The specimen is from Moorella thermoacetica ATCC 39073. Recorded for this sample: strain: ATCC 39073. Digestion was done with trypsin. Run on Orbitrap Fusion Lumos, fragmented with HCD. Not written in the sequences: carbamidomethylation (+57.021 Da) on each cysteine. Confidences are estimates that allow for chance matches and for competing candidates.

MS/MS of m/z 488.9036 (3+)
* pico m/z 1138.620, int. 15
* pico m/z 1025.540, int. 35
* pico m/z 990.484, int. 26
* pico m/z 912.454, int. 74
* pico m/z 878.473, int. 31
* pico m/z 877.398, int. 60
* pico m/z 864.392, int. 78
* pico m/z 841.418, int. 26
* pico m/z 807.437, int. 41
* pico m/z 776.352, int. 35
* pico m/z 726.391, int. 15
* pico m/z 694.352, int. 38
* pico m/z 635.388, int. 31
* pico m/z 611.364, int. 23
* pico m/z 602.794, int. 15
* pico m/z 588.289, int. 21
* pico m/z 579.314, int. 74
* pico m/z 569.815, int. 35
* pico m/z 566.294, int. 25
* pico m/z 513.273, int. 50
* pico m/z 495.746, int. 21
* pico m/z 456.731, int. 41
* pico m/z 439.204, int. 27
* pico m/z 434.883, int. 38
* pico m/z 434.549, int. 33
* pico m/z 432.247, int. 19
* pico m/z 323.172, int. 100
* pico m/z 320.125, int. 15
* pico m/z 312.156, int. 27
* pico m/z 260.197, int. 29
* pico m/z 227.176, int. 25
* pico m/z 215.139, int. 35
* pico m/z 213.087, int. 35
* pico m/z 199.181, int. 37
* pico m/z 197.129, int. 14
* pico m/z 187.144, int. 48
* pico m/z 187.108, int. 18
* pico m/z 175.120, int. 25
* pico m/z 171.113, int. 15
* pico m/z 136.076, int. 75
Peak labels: 175.120: y1 | 588.289: y4 | 776.352: y6 | 439.204: y7²⁺ | 990.484: y8 | 495.746: y8²⁺ | 602.794: y10²⁺ | 434.549: y11³⁺ | 312.156: int. PDV | 136.076: imm. Y | 434.883: y11³⁺ 13C
Leading candidate: YPDVITGMHFER
Assignment confidence: 0.99
Also possible: none
Modified residues: none
Backbone bonds with an ion: 7 of 11
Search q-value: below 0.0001
Precursor neutral mass: 1463.689 Da
Likely interfering peptide: ITILIADDHSLVR (3+), giving 215.139: b2 | 611.364: y5 | 726.391: y6 | 841.418: y7 | 912.454: y8 | 1025.540: y9 | 1138.620: y10